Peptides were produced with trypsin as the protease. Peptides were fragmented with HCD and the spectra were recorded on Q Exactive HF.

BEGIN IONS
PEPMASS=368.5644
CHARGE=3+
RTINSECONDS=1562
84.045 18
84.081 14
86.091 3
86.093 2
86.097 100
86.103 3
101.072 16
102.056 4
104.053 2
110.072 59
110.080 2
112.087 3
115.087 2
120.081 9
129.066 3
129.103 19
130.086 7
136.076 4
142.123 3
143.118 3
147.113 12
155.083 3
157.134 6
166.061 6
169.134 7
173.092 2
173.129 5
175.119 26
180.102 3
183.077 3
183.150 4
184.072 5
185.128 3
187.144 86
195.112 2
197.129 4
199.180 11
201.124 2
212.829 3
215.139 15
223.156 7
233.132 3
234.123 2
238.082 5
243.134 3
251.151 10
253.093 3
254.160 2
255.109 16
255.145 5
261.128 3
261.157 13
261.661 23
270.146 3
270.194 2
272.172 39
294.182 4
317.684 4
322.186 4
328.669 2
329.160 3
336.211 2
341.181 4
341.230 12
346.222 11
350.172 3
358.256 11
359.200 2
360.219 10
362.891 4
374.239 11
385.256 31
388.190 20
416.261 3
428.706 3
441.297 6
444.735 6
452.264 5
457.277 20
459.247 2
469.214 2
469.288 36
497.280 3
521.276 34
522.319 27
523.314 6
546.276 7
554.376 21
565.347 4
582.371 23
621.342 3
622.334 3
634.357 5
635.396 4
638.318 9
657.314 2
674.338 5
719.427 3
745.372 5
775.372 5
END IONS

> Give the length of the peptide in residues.
A total of 9 residues.

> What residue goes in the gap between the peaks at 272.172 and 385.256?
They sit 113.084 apart, and that matches leucine or isoleucine (L/I) (residue mass 113.084).

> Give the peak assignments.
175.119 y1 | 272.172 y2 | 385.256 y3 | 522.319 y4 | 261.661 y4^2+ | 635.396 y5 | 270.194 b2 | 341.230 b3 | 469.288 b4 | 582.371 b5 | 719.427 b6 | 360.219 b6^2+ | 254.160 y2-H2O | 255.145 y2-NH3 | 452.264 b4-NH3 | 565.347 b5-NH3 | 554.376 a5 | 362.891 p-NH3^3+ | 157.134 internal LA-CO | 185.128 internal LA | 223.156 internal IH-CO | 251.151 internal IH | 84.045 Imm-Q-NH3 | 86.097 Imm-L/I | 101.072 Imm-Q | 110.072 Imm-H | 112.087 Imm-R-NH3

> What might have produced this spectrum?
RLAQIHIPR (almost certain, 99%)

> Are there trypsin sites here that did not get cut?
No cut occurred after R1, so the count is 1.

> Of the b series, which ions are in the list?
b2, b3, b4, b5 and b6.